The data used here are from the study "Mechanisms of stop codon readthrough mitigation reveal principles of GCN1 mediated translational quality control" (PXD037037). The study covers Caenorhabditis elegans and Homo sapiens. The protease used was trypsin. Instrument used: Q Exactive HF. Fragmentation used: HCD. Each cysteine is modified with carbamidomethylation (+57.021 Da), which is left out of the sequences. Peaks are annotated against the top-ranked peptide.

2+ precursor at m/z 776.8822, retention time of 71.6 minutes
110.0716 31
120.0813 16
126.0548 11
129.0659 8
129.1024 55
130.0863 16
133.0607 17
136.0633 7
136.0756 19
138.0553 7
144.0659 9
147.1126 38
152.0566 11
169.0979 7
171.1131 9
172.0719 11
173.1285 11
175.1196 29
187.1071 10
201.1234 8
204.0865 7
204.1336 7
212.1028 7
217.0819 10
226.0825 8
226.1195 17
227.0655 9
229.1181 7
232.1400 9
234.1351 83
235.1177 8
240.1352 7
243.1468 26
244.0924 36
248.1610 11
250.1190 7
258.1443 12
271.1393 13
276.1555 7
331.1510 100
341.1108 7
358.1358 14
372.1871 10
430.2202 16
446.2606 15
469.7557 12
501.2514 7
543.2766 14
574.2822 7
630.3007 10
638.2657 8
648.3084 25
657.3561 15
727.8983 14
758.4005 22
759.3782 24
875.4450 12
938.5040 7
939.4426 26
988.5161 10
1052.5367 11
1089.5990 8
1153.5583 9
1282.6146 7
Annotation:
* 147.1126 = y1
* 248.1610 = y2
* 939.4426 = y8
* 1052.5367 = y9
* 1153.5583 = y10
* 1282.6146 = y11
* 172.0719 = b3
* 271.1393 = b4
* 129.1024 = y1-H2O
* 130.0863 = y1-NH3
* 574.2822 = y5-CH4SO
* 875.4450 = y8-CH4SO
* 243.1468 = a4
Peptide call: GGGVETISTINM[Oxidation]ETK (0.90)
Modified residues: oxidation on M12
Calculated mass: 1551.7450 Da
Mass error: +3.1 ppm
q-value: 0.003
Source protein: DNA replication licensing factor MCM3 (mcm-3, Q9XVR7)
Taxon: Caenorhabditis elegans
Neutral mass: 1551.750 Da
Order not shown by the fragments: S8-E13